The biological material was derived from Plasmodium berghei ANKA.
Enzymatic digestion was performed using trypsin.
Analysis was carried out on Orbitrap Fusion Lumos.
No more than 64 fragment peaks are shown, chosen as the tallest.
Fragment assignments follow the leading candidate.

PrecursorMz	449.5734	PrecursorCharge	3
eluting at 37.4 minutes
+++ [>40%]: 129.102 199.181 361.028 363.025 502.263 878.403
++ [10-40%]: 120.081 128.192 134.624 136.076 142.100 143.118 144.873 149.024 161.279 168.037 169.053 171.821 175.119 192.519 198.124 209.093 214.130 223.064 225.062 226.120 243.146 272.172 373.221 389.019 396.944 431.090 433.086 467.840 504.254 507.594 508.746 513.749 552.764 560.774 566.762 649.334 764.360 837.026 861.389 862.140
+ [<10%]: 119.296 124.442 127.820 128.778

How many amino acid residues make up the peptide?
Residues: 11.

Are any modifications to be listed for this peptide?
No, there is none to report.

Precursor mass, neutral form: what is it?
Subtract 1.00728 from the m/z and multiply the result by 3: 1345.698 Da.

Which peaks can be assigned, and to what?
y(1) = 175.12, y(2) = 272.17, y(3) = 373.22, y(4) = 502.26, y(5) = 649.33, y(6) = 764.36, y(7) = 878.40, y(9)++ = 560.77, a(2) = 199.18, imm(F) = 120.08

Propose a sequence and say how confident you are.
IINKNDFETPR (prob. 0.99)

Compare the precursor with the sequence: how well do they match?
Error -0.5 ppm vs. calculated m/z 449.5736.

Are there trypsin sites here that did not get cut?
1 (after K4).

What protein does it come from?
Merozoite organizing protein, putative (PBANKA_0818000, A0A509AIM0), residues 1609 to 1619.